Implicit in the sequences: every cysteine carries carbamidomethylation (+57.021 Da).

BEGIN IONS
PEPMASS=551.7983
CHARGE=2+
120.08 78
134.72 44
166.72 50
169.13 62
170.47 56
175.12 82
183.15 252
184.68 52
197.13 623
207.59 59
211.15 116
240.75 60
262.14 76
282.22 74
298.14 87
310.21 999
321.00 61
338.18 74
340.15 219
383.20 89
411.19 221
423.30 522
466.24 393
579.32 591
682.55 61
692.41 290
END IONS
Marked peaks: 175.12 y1 | 197.13 a2 | 338.18 y2 | 340.15 b3 | 411.19 b4 | 466.24 y3 | 579.32 y4 | 692.41 y5
Best match: [-17.0265]-QLDALLQYR (near certain)
Modified residues: cyclisation to pyroglutamate on the N-terminus | Elemental formula: C50H79N13O15 | Calculated mass: 1101.5819 Da | Error: +0.2 ppm | Explained intensity: 47% | Bonds covered: 6 of 8 | Neutral mass: 1101.582 Da

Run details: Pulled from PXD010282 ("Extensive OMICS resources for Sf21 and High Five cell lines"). Species in the dataset: Spodoptera frugiperda and Trichoplusia ni. Conditions of this sample: strain: High Five; material: cells; extract: tryptic peptides, high pH reversed-phase prefractionated; method: MaxQuant Andromeda peak list, HCD FTMS. Digestion enzyme: trypsin. Processing: isotope clusters collapsed and converted to charge 1; other peaks left as measured.